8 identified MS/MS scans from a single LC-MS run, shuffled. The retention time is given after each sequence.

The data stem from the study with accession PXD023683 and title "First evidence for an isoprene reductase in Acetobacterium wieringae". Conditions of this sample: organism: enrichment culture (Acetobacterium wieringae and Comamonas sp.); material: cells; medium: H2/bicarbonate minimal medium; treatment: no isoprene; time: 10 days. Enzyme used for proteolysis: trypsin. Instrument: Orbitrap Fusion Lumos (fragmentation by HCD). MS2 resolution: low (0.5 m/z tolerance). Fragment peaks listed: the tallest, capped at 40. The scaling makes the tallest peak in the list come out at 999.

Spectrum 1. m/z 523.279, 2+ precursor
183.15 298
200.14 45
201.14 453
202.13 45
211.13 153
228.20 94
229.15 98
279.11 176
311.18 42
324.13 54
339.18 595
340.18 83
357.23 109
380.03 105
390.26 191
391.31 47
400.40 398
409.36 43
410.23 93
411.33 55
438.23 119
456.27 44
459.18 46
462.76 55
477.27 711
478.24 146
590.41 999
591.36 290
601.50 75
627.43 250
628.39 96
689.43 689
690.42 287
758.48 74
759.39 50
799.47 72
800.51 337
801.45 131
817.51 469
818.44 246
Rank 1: EVQVLSGGEK (0.99)
Annotated peaks: 201.14 is a2; 211.13 is b2-18; 229.15 is b2; 339.18 is b3-18; 357.23 is b3; 390.26 is y4; 391.31 is y4 M+1; 400.40 is y8-18(2+); 409.36 is y8(2+); 438.23 is b4-18; 456.27 is b4; 459.18 is y5-18; 477.27 is y5; 478.24 is y5 M+1; 590.41 is y6; 591.36 is y6 M+1; 689.43 is y7; 690.42 is y7 M+1; 799.47 is y8-18; 817.51 is y8; 818.44 is y8 M+1
RT (min): 26.0

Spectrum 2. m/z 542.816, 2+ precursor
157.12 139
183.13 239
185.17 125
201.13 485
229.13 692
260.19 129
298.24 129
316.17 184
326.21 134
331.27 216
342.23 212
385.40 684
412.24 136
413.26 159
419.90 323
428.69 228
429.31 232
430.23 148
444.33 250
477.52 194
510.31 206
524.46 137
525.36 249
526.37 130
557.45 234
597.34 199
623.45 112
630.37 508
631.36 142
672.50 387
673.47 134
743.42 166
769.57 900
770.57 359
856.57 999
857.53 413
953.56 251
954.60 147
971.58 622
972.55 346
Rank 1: LDSPDILAIK (0.99)
Annotated peaks: 201.13 is a2; 229.13 is b2; 260.19 is y2; 298.24 is b3-18; 316.17 is b3; 331.27 is y3; 385.40 is y7(2+); 413.26 is b4; 444.33 is y4; 510.31 is b5-18; 557.45 is y5; 672.50 is y6; 673.47 is y6 M+1; 769.57 is y7; 770.57 is y7 M+1; 856.57 is y8; 857.53 is y8 M+1; 953.56 is y9-18; 954.60 is y9-18 M+1; 971.58 is y9; 972.55 is y9 M+1
RT (min): 35.4

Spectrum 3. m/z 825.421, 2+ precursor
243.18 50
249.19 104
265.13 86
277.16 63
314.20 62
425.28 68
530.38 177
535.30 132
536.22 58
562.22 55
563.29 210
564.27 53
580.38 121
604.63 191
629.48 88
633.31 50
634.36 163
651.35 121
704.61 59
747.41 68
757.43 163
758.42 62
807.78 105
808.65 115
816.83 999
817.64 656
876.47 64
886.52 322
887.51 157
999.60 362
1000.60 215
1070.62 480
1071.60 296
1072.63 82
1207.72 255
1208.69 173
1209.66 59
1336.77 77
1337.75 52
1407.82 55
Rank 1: QNAEHAIEQVGGQLR (0.99)
Annotated peaks: 243.18 is b2; 314.20 is b3; 425.28 is b4-18; 530.38 is y5; 562.22 is b5-18; 563.29 is b5-17; 564.27 is b5-17 M+1; 580.38 is b5; 604.63 is y11(2+); 629.48 is y6; 633.31 is b6-18; 634.36 is b6-17; 651.35 is b6; 704.61 is y13(2+); 747.41 is b7-17; 757.43 is y7; 758.42 is y7 M+1; 816.83 is prec-18(2+); 876.47 is b8-17; 886.52 is y8; 887.51 is y8 M+1; 999.60 is y9; 1000.60 is y9 M+1; 1070.62 is y10; 1071.60 is y10 M+1; 1207.72 is y11; 1208.69 is y11 M+1; 1336.77 is y12; 1337.75 is y12 M+1; 1407.82 is y13
RT (min): 29.1

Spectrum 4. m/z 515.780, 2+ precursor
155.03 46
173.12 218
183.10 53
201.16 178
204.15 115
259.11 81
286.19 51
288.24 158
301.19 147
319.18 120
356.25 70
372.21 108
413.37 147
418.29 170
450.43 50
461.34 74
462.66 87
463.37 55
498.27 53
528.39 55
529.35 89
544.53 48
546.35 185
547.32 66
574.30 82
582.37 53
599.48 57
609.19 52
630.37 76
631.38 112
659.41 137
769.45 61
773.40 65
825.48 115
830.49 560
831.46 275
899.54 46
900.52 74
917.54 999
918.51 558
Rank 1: ISGNIQVDGK (0.99)
Annotated peaks: 173.12 is a2; 183.10 is b2-18; 201.16 is b2; 204.15 is y2; 301.19 is y3-18; 319.18 is y3; 372.21 is b4; 418.29 is y4; 528.39 is y5-18; 529.35 is y5-17; 546.35 is y5; 547.32 is y5 M+1; 659.41 is y6; 773.40 is y7; 830.49 is y8; 831.46 is y8 M+1; 899.54 is y9-18; 900.52 is y9-17; 917.54 is y9; 918.51 is y9 M+1
RT (min): 25.5

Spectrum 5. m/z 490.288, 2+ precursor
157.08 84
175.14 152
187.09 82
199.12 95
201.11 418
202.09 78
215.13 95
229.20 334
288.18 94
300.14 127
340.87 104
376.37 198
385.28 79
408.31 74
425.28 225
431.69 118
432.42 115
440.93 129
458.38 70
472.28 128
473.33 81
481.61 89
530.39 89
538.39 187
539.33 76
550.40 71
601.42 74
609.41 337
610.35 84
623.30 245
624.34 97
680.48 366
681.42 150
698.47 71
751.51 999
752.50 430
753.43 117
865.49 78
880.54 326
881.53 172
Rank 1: VEAAAIHIR (0.99)
Annotated peaks: 157.08 is y1-18; 175.14 is y1; 201.11 is a2; 229.20 is b2; 288.18 is y2; 300.14 is b3; 340.87 is y6(2+); 376.37 is y7(2+); 408.31 is y3-17; 425.28 is y3; 440.93 is y8(2+); 481.61 is prec-18(2+); 538.39 is y4; 539.33 is y4 M+1; 609.41 is y5; 610.35 is y5 M+1; 680.48 is y6; 681.42 is y6 M+1; 751.51 is y7; 752.50 is y7 M+1; 880.54 is y8; 881.53 is y8 M+1
RT (min): 26.8

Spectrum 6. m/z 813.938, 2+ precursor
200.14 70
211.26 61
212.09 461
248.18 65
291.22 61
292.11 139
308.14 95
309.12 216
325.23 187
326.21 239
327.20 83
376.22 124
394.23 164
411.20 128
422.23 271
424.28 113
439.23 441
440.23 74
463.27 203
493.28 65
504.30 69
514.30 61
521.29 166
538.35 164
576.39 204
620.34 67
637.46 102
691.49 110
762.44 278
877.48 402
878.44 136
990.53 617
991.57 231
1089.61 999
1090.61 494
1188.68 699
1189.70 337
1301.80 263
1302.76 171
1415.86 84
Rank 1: NPNLVVLDADLSGATK (0.99)
Annotated peaks: 212.09 is b2; 248.18 is y2; 308.14 is b3-18; 309.12 is b3-17; 326.21 is b3; 376.22 is y4; 411.20 is a4; 422.23 is b4-17; 439.23 is b4; 440.23 is b4 M+1; 463.27 is y5; 521.29 is b5-17; 538.35 is b5; 576.39 is y6; 620.34 is b6-17; 637.46 is b6; 691.49 is y7; 762.44 is y8; 877.48 is y9; 878.44 is y9 M+1; 990.53 is y10; 991.57 is y10 M+1; 1089.61 is y11; 1090.61 is y11 M+1; 1188.68 is y12; 1189.70 is y12 M+1; 1301.80 is y13; 1302.76 is y13 M+1; 1415.86 is y14
RT (min): 36.7

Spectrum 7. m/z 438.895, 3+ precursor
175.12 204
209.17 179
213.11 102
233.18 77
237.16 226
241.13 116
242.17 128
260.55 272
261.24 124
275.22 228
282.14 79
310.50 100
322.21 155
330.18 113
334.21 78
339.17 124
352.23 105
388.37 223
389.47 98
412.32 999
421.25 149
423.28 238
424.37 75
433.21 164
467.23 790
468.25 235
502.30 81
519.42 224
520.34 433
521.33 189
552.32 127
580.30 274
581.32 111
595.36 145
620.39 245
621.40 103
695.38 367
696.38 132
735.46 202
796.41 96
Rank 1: HVDDLDTMIKK (0.99)
Annotated peaks: 209.17 is a2; 237.16 is b2; 275.22 is y2; 322.21 is y8(3+); 334.21 is b3-18; 339.17 is b6-18(2+); 352.23 is b3; 388.37 is y3; 433.21 is prec-18(3+); 467.23 is b4; 468.25 is b4 M+1; 502.30 is y4-17; 519.42 is y4; 580.30 is b5; 581.32 is b5 M+1; 620.39 is y5; 621.40 is y5 M+1; 695.38 is b6; 696.38 is b6 M+1; 735.46 is y6; 796.41 is b7
RT (min): 27.4

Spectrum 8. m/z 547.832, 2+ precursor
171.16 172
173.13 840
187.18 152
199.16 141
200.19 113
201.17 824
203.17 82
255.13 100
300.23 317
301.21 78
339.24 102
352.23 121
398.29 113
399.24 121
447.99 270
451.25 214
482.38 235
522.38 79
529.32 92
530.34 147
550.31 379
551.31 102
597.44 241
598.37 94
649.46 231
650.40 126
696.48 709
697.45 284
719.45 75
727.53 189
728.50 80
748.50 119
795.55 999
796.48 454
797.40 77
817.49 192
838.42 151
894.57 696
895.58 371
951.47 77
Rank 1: SLVVVDHVVK (0.99)
Annotated peaks: 173.13 is a2; 201.17 is b2; 300.23 is b3; 398.29 is y7(2+); 399.24 is b4; 447.99 is y8(2+); 482.38 is y4; 597.44 is y5; 598.37 is y5 M+1; 696.48 is y6; 697.45 is y6 M+1; 795.55 is y7; 796.48 is y7 M+1; 894.57 is y8; 895.58 is y8 M+1
RT (min): 29.3